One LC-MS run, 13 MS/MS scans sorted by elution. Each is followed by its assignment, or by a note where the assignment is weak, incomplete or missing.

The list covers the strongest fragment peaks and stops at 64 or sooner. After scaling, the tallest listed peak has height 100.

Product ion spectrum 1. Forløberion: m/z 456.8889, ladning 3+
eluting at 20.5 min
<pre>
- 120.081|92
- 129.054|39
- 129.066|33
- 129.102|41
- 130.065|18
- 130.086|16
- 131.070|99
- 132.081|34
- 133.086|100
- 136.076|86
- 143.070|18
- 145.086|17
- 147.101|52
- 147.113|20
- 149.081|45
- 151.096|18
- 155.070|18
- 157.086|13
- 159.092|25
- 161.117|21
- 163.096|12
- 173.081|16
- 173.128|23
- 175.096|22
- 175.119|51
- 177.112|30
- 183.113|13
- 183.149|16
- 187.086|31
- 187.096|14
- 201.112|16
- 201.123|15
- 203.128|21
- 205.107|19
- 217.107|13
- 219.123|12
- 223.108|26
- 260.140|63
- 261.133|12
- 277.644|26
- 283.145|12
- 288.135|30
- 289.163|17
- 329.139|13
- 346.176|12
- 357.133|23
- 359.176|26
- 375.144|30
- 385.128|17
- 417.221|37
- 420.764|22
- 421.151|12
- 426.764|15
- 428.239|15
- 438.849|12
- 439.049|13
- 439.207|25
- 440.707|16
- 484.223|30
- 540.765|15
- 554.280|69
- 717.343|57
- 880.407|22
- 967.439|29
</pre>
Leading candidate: TWLSYYHQNR picked at isotope +1 (secure)
Peak annotations: y1 (175.12) | y2 (289.16) | y2++ (145.09) | y3 (417.22) | y4 (554.28) | y4++ (277.64) | y5 (717.34) | y5++ (359.18) | y6 (880.41) | y6++ (440.71) | y7 (967.44) | y7++ (484.22) | y8++ (540.77) | b2 (288.14) | a2 (260.14) | immonium Y (136.08) | immonium W (159.09)

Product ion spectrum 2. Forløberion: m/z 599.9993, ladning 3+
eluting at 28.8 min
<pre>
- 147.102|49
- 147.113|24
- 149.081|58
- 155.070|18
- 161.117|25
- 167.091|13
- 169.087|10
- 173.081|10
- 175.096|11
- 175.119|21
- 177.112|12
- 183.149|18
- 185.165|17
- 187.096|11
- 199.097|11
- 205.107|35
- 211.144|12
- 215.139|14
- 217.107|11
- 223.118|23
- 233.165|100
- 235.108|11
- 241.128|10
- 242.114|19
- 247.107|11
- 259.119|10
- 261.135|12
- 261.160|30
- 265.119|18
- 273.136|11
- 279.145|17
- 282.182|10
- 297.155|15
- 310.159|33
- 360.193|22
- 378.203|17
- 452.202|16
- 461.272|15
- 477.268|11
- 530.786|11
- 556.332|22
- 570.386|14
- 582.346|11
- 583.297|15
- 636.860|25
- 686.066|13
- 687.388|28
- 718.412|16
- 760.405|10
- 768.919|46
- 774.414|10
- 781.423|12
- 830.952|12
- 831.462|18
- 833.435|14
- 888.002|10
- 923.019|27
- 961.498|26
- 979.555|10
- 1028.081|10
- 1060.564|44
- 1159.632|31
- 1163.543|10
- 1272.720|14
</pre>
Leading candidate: FLYTLVVQDKEKADK picked at isotope +1 (secure)
Peak annotations: y1 (147.11) | y3++ (167.09) | y4 (461.27) | y6 (718.41) | y7 (833.44) | y8 (961.50) | y9 (1060.56) | y9++ (530.79) | y10 (1159.63) | y11 (1272.72) | y11++ (636.86) | y12++ (687.39) | y13++ (768.92) | b2 (261.16) | y13-NH3++ (760.41) | a2 (233.17) | internal LYT-H2O (360.19) | internal LYT (378.20) | internal YTLV (477.27)

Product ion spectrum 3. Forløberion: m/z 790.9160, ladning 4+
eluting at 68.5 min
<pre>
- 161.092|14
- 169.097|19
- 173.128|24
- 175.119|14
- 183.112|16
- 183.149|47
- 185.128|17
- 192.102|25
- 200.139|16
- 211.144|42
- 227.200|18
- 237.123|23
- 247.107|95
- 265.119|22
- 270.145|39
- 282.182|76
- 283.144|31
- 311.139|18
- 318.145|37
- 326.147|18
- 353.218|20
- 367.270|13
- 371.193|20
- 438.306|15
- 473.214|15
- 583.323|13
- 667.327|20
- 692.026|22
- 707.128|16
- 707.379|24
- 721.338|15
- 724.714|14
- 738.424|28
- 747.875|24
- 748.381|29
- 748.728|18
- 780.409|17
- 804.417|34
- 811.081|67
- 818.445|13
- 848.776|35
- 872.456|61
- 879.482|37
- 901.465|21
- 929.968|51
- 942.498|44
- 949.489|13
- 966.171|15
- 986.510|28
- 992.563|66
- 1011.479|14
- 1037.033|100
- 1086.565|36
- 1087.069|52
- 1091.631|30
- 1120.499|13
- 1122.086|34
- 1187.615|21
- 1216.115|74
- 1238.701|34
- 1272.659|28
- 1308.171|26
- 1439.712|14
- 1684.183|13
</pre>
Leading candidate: YTAPLAIGMAVTLGH[Carbamidomethyl]LGTIRYTGASMNPAR (probable)
Peak annotations: y1 (175.12) | y14++ (747.88) | y15++ (804.42) | y16++ (901.47) | y17++ (929.97) | y18++ (986.51) | y19++ (1037.03) | y20++ (1086.57) | y20+++ (724.71) | y21++ (1122.09) | y22++ (1187.62) | y23++ (1216.12) | y23+++ (811.08) | y24++ (1272.66) | y24+++ (848.78) | y25++ (1308.17) | y25+++ (872.46) | y27+++ (942.50) | y27++++ (707.13) | y28+++ (966.17) | b2 (265.12) | b2-H2O (247.11) | b3-H2O (318.15) | a2 (237.12) | internal AP (169.10) | internal PL-CO (183.15) | internal LA (185.13) | internal PL (211.14) | internal TAP (270.15) | internal APL (282.18) | internal APLA (353.22) | internal PLAIGM (583.32) | y27++++ iso1 (707.38) | y14++ iso1 (748.38) | y20++ iso1 (1087.07)

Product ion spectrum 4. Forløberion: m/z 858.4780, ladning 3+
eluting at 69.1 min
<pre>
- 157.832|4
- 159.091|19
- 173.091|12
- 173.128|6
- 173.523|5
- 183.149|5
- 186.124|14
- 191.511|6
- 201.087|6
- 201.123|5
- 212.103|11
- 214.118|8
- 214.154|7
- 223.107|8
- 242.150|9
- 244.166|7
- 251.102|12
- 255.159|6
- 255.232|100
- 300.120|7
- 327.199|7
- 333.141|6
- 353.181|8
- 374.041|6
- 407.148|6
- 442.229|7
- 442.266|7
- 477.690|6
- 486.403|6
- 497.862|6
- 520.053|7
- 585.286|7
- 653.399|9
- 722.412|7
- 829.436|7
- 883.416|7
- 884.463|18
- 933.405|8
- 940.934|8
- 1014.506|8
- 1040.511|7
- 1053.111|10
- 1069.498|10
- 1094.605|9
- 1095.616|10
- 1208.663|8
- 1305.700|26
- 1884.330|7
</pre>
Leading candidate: [Carbamidomethyl]-GVIINVSSTAGVIPNPLLSVYSSTK (uncertain)
Peak annotations: y5 (585.29) | y8 (884.46) | y10 (1094.61) | y11 (1208.66) | y12 (1305.70) | b2 (214.12) | b3 (327.20) | b6 (653.40) | b7-H2O (722.41) | a2 (186.12) | y10 iso1 (1095.62)

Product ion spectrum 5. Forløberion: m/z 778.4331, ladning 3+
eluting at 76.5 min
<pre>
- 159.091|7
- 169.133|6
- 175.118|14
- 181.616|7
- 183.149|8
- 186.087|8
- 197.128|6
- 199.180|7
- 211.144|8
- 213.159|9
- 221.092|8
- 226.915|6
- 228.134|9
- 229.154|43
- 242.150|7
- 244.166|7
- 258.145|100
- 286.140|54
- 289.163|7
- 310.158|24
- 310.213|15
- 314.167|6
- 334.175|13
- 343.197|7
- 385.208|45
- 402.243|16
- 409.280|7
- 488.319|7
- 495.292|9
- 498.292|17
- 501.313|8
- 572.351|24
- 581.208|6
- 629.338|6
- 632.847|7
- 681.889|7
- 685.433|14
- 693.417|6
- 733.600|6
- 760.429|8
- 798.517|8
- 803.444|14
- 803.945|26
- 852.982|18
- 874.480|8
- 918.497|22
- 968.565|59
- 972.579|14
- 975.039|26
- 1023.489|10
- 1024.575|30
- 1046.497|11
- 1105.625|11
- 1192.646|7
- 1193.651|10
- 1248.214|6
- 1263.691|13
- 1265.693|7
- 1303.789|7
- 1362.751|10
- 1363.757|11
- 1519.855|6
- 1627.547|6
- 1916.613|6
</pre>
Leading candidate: [Carbamidomethyl]-DIVLMVSGVVASHPFHVISLR (favoured); alternatively D[Carbamidomethyl]IVLMVSGVVASHPFHVISLR (outside chance)
The site of the modification is ambiguous.
Peak annotations, taking the likeliest candidate: y1 (175.12) | y4 (488.32) | y8 (968.57) | y9 (1105.63) | y10 (1192.65) | y11 (1263.69) | y12 (1362.75) | y12++ (681.89) | y15++ (803.44) | y16++ (852.98) | y17++ (918.50) | y18++ (975.04) | y19++ (1024.58) | b2 (286.14) | b3 (385.21) | b4 (498.29) | b5 (629.34) | a2 (258.15) | internal IV (213.16) | internal VSGV (343.20) | y15++ iso1 (803.95) | y10 iso1 (1193.65) | y12 iso1 (1363.76)

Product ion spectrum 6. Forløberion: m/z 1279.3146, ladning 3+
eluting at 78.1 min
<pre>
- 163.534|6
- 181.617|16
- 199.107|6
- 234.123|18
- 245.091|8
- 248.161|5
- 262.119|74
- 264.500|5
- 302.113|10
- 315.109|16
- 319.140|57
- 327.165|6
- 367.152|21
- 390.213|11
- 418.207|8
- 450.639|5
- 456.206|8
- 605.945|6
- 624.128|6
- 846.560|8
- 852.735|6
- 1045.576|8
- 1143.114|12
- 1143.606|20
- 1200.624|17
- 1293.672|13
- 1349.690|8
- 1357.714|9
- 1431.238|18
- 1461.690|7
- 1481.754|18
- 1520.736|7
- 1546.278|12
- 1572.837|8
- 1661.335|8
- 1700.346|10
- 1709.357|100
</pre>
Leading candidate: NFGVPTQETFQSVDLWERQNLNSVVIC[Carbamidomethyl]LQSLGR picked at isotope +1 (probable)
Peak annotations: y9 (1045.58) | y14 (1572.84) | y19++ (1143.11) | y20++ (1200.62) | y22++ (1293.67) | y23++ (1357.71) | y24++ (1431.24) | y25++ (1481.75) | y26++ (1546.28) | y29++ (1709.36) | b2 (262.12) | b3 (319.14) | b4 (418.21) | y29-H2O++ (1700.35) | b2-NH3 (245.09) | b3-NH3 (302.11) | a2 (234.12) | a4 (390.21) | internal PT (199.11) | internal PTQ (327.17) | internal PTQE (456.21) | y19++ iso1 (1143.61)

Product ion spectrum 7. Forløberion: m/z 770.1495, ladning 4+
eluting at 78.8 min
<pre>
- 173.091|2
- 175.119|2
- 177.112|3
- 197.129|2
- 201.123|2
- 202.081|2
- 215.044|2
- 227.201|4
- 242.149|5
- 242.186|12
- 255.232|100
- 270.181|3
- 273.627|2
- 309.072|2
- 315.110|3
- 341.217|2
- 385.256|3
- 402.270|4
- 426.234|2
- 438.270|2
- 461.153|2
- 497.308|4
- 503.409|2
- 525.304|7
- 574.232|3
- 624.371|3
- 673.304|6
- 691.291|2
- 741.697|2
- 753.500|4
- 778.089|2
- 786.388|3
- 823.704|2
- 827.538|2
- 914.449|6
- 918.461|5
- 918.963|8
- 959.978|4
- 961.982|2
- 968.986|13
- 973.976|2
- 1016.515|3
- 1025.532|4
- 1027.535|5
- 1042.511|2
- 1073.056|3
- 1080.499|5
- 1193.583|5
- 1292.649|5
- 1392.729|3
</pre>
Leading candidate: VDDTELIQLLTGSSNVVVLFNKNNC[Carbamidomethyl]QR picked at isotope +1 (probable)
Peak annotations: y1 (175.12) | y5 (691.29) | y8 (1080.50) | y9 (1193.58) | y10 (1292.65) | y16++ (918.46) | y17++ (968.99) | y18++ (1025.53) | b6 (673.30) | b7 (786.39) | b8 (914.45) | b9 (1027.54) | y17-H2O++ (959.98) | y18-H2O++ (1016.52) | y19-H2O++ (1073.06) | internal DDTE (461.15) | y16++ iso1 (918.96)

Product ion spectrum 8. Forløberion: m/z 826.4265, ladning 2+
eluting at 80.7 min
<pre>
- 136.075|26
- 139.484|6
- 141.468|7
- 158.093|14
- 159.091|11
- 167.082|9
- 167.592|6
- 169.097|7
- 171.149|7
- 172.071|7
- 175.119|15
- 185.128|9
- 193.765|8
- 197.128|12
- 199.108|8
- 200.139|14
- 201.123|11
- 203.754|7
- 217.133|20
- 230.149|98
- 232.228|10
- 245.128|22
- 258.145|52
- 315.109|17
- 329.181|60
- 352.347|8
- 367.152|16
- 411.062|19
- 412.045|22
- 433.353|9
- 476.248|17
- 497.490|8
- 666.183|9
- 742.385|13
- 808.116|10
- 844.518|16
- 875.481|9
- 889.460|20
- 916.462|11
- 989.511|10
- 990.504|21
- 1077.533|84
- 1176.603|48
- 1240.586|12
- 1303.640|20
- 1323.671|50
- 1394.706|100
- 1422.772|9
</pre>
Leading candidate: [Carbamidomethyl]-TVAFVSTFATFFTR (uncertain)
Peak annotations: y1 (175.12) | y6 (742.39) | y7 (889.46) | y8 (990.50) | y9 (1077.53) | y10 (1176.60) | y11 (1323.67) | y12 (1394.71) | b2 (258.15) | b3 (329.18) | b4 (476.25) | y1-NH3 (158.09) | a2 (230.15)

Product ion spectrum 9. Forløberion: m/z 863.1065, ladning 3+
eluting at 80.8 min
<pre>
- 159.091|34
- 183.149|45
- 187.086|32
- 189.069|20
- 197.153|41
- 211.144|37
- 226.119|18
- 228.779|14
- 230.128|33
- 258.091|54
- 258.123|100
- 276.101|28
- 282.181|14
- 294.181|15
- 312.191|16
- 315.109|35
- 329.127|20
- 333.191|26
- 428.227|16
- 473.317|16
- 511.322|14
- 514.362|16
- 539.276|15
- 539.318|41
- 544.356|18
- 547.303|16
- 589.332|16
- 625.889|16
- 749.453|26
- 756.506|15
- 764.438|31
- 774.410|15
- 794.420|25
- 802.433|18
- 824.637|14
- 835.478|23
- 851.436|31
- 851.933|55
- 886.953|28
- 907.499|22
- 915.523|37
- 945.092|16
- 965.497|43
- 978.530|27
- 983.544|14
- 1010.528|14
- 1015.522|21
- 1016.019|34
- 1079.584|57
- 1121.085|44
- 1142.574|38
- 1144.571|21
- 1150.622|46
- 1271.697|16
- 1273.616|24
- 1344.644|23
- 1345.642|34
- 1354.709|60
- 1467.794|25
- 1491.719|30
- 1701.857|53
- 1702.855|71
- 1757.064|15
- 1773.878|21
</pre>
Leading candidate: GMSAPLTGVAPIFAMC[Carbamidomethyl]FAGYALGKR picked at isotope +1 (secure)
Peak annotations: y4 (473.32) | y5 (544.36) | y7 (764.44) | y8 (835.48) | y10 (1142.57) | y11 (1273.62) | y12 (1344.64) | y13 (1491.72) | y15 (1701.86) | y15++ (851.44) | y16++ (886.95) | y19++ (1015.52) | b2 (189.07) | b3 (276.10) | b3-H2O (258.09) | b4-H2O (329.13) | internal APL (282.18) | internal PLT-H2O (294.18) | internal PLT (312.19) | internal PLTGVA (539.32) | y15++ iso1 (851.93) | y19++ iso1 (1016.02) | y12 iso1 (1345.64) | y15 iso1 (1702.86)

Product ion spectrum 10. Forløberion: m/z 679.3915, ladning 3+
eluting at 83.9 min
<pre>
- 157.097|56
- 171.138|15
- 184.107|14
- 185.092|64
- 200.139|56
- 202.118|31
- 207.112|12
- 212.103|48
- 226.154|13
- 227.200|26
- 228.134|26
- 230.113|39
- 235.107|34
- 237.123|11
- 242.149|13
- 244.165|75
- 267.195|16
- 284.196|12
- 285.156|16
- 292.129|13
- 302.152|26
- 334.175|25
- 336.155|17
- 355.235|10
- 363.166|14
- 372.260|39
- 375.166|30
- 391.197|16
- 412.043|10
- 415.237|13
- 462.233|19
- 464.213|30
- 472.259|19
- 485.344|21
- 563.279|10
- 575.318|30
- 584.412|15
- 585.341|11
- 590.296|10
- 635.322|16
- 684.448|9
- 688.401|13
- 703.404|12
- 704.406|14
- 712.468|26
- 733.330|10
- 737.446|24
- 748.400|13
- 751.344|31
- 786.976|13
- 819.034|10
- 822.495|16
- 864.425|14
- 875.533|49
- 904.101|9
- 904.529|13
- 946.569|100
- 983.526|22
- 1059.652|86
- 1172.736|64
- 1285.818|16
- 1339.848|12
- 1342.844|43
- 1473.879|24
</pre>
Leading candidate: [Carbamidomethyl]-ATYAVMGLLIAYQVLKPK (favoured)
Peak annotations: y2 (244.17) | y3 (372.26) | y4 (485.34) | y5 (584.41) | y6 (712.47) | y7 (875.53) | y8 (946.57) | y9 (1059.65) | y10 (1172.74) | y11 (1285.82) | y12 (1342.84) | y13 (1473.88) | y13++ (737.45) | y14++ (786.98) | y15++ (822.50) | b2 (230.11) | b4 (464.21) | b5 (563.28) | b7 (751.34) | b8 (864.43) | y2-H2O (226.15) | y3-NH3 (355.24) | y5-NH3++ (284.20) | b2-H2O (212.10) | b3-H2O (375.17) | b7-H2O (733.33) | a2 (202.12) | internal QV-CO (200.14) | internal YA-CO (207.11) | internal QV (228.13) | internal YA (235.11) | internal YQ (292.13) | internal AVM (302.15) | internal YAV (334.18) | internal TYA (336.16) | internal AYQ (363.17) | internal YQV (391.20) | internal MGLL (415.24) | internal AYQV (462.23)

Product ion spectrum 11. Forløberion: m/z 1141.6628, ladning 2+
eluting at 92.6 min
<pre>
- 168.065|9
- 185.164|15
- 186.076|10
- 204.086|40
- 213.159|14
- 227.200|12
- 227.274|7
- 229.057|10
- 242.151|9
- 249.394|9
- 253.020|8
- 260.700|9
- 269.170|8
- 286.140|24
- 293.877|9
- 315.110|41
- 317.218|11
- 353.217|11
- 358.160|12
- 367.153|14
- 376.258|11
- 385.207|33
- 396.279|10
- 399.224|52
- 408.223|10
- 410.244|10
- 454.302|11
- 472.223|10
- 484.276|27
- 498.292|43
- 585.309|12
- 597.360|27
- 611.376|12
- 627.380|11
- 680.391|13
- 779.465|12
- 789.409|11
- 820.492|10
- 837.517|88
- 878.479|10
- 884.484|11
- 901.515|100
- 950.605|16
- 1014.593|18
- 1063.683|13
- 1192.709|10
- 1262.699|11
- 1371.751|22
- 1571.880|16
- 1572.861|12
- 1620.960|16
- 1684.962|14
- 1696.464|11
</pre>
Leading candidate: IVVDAVLSLDELLPLNM[Oxidation]IGIK picked at isotope +1 (probable)
Peak annotations: y3 (317.22) | y8 (901.52) | y9 (1014.59) | y12 (1371.75) | y14 (1571.88) | y15 (1684.96) | b2 (213.16) | b5 (498.29) | b6 (597.36) | y6-CH4SO (627.38) | y8-CH4SO (837.52) | y8-NH3 (884.48) | y9-CH4SO (950.61) | y10-CH4SO (1063.68) | y15-CH4SO (1620.96) | b8-H2O (779.47) | a2 (185.16) | internal VDA (286.14) | internal LDE (358.16) | internal VVDA (385.21) | internal DAVL (399.22) | internal PLNM[Oxidation] (472.22) | internal PLNM[Oxidation]I (585.31)

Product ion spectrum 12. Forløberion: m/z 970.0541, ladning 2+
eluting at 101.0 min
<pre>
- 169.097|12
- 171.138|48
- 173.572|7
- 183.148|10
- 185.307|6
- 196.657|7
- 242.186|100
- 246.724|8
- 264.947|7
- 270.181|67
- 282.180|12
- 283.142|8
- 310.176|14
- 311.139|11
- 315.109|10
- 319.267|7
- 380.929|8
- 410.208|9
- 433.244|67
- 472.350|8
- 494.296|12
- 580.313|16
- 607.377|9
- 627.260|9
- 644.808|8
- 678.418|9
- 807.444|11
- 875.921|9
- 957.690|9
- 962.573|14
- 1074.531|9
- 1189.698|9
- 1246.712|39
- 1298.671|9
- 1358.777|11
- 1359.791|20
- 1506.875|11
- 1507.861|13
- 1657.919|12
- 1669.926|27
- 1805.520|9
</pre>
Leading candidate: [Carbamidomethyl]-IVYFLGNLANVALALYK (favoured)
Peak annotations: y2 (310.18) | y4 (494.30) | y5 (607.38) | y6 (678.42) | y9 (962.57) | y11 (1189.70) | y12 (1246.71) | y13 (1359.79) | y14 (1506.88) | y15 (1669.93) | b2 (270.18) | b3 (433.24) | b4 (580.31) | a2 (242.19) | internal YF-CO (283.14) | internal YF (311.14) | internal VYF (410.21)

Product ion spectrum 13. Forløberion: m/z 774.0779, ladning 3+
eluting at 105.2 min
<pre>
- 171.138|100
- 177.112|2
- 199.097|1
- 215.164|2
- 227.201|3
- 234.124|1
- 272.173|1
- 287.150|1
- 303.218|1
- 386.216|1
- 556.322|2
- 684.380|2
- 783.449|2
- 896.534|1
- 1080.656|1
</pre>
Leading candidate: NFVEMYGDAVIALLVQGLNPR picked at isotope +1 (probable)
Peak annotations: y2 (272.17) | y3 (386.22) | y5 (556.32) | y6 (684.38) | y7 (783.45) | y8 (896.53) | y10 (1080.66) | a2 (234.12)

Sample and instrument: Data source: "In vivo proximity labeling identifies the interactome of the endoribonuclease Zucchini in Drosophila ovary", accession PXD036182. The sample was prepared from Drosophila melanogaster. Recorded for this sample: material: ovary; extract: streptavidin-enriched biotinylated peptides. The proteins had been digested by trypsin. Which instrument and fragmentation? Orbitrap Eclipse and HCD.